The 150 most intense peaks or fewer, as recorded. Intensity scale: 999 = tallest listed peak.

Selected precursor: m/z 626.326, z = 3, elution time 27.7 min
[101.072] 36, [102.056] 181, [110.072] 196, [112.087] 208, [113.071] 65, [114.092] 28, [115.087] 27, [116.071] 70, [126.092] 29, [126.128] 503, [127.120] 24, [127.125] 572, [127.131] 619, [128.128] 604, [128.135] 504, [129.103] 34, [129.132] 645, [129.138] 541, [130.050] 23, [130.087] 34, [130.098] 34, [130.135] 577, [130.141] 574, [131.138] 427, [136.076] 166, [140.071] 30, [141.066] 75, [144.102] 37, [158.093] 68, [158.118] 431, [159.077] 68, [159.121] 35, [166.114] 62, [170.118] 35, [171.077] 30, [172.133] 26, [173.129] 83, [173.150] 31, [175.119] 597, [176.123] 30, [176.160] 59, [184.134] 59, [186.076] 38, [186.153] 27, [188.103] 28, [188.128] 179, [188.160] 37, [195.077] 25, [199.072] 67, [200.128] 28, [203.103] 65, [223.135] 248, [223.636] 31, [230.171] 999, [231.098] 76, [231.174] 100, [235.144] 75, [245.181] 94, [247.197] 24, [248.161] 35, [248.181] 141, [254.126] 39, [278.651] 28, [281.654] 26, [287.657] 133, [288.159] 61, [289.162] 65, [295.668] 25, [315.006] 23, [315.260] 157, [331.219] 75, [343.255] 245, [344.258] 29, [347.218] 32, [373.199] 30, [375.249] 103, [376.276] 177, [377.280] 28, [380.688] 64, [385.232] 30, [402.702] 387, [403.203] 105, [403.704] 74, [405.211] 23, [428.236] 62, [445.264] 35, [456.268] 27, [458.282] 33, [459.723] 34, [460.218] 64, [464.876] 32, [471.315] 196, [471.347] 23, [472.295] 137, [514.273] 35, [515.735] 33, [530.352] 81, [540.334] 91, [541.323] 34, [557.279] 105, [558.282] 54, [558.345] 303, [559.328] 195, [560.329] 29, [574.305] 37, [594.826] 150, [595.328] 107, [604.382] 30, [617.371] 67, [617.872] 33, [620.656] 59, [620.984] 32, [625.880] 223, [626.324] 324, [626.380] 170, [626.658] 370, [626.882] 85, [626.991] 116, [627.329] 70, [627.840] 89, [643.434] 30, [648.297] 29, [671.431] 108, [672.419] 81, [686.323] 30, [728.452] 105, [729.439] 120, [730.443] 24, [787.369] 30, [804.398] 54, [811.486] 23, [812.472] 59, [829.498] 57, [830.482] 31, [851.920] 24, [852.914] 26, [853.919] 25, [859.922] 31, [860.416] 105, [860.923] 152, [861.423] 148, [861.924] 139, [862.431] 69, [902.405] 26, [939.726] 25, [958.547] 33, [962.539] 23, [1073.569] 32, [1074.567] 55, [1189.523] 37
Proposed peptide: [+229.1629]-LQSIGTEN[+0.9840]TEENRR (prob. 99%)
Modified residues: a TMT 6/10/11-plex tag on the N-terminus and deamidation on N8; Formula: C73[13C]4H130N23[15N]O30; Theoretical neutral mass: 1875.9489 Da; Explained intensity: 67%; Cleavages seen: 12 of 13; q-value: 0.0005; Stretches of unproven order: T9-E10
Peak identities:
y_1 175.119
y_2 331.219
y_2++ 166.114
y_3 445.264
y_3++ 223.135
y_4 574.305
y_4++ 287.657
y_6 804.398
y_6++ 402.702
y_7++ 460.218
b_1 343.255
b_2 471.315
b_3 558.345
b_4 671.431
b_5 728.452
b_6 829.498
b_7 958.547
b_8 1073.569
b_13++ 851.920
y_1-NH3 158.093
y_3-NH3 428.236
y_4-NH3 557.279
y_4-H2O++ 278.651
y_5-NH3 686.323
y_6-NH3 787.369
y_7-NH3 902.405
y_8-H2O++ 515.735
b_3-H2O 540.334
b_3-NH3 541.323
b_6-H2O 811.486
b_6-NH3 812.472
a_1 315.260
a_3 530.352
a_4 643.434
precursor+++ 626.324
Imm-Q 101.072
Imm-E 102.056
Imm-R-NH3 112.087
intact tag 230.171
reporter 126.128
reporter 127.120
reporter 127.125
reporter 127.131
reporter 128.128
reporter 128.135
reporter 129.132
reporter 129.138
reporter 130.135
reporter 130.141
reporter 131.138
y_1 M+1 176.123
y_3++ M+1 223.636
intact tag M+1 231.174
y_4++ M+1 288.159
b_1 M+1 344.258
y_6++ M+1 403.203
y_6++ M+2 403.704
y_4-NH3 M+1 558.282
precursor+++ M+1 626.658
precursor+++ M+2 626.991
precursor+++ M+3 627.329

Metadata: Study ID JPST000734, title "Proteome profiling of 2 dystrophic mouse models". The analysed material came from Mus musculus. Experimental condition: strain: C57BL/6 background; material: tibialis anterior muscle; health: mixed: healthy and Duchenne muscular dystrophy models; time: 16 weeks of age; multiplexed genotypes: wild type, mdx, mdx52 (3 mice each); fraction: IEF fraction 53. The protease here was trypsin. Mass spectrometer Q Exactive, fragmentation HCD.